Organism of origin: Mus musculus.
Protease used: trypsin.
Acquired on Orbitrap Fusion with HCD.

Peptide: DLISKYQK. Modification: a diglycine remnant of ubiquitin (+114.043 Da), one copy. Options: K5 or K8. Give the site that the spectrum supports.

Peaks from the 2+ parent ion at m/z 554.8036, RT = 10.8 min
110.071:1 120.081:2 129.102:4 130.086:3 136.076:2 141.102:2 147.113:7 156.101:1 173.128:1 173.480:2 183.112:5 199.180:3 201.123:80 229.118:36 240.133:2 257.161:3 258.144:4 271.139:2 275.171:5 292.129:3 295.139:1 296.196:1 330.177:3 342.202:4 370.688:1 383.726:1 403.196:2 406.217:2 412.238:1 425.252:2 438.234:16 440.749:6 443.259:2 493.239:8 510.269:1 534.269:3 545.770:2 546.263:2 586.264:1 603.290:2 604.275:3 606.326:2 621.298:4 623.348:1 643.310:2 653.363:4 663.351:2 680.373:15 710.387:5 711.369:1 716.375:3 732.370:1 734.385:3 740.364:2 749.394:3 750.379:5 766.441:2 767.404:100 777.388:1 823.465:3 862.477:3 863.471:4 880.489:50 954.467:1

The peptide is DLISK(+114.04)YQK; the site is K5. The signal assigned to y1 at 147.113, y2 at 275.171 and y3 at 438.234 is compatible with K5 and not with K8.

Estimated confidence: near certain
Marked peaks: 147.11 -> y1, 275.17 -> y2, 438.23 -> y3, 680.37 -> y4, 767.40 -> y5, 880.49 -> y6, 440.75 -> y6^2, 229.12 -> b2, 342.20 -> b3, 129.10 -> y1-H2O, 130.09 -> y1-NH3, 257.16 -> y2-H2O, 258.14 -> y2-NH3, 663.35 -> y4-NH3, 749.39 -> y5-H2O, 750.38 -> y5-NH3, 862.48 -> y6-H2O, 653.36 -> b5-H2O, 201.12 -> a2, 292.13 -> int YQ, 330.18 -> int SK(+114.04), 425.25 -> int ISK(+114.04)-H2O, 443.26 -> int ISK(+114.04), 493.24 -> int SK(+114.04)Y, 534.27 -> int K(+114.04)YQ, 606.33 -> int ISK(+114.04)Y, 621.30 -> int SK(+114.04)YQ, 136.08 -> imm. Y